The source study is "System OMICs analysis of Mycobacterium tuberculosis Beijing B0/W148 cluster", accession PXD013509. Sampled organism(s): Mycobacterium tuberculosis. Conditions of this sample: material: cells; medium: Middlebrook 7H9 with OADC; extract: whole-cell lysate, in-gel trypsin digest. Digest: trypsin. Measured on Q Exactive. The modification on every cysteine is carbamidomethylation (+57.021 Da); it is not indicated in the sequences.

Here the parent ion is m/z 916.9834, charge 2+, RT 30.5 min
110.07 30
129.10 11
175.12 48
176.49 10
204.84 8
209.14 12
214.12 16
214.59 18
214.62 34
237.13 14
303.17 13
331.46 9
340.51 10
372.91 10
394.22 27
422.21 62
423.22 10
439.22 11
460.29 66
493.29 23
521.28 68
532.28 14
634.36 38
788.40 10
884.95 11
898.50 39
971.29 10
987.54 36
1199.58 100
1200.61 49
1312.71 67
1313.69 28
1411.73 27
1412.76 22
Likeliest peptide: AAAAHVLPDAQLTAAEQR
Match probability: 90%
Alternative assignments: -
Modified residues: none | Formula: C78H129N25O26 | Matched intensity: 57% | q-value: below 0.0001 | Protein: Polyketide synthase Pks13 (pks13, I6X8D2) | Protein positions: 1112-1129 | Protein's organism: Mycobacterium tuberculosis | Precursor neutral mass: 1831.952 Da | Residues the ladder does not order: A4-H5, P8-E16
Peak labels: 1199.58 (y11), 521.28 (b6), 1312.71 (y12), 422.21 (b5), 175.12 (y1), 634.36 (b7), 110.07 (imm H), 1313.69 (b14-NH3), 394.22 (a5), 1411.73 (y13), 214.12 (b3), 237.13 (int. HV), 303.17 (y2), 209.14 (int. HV-CO)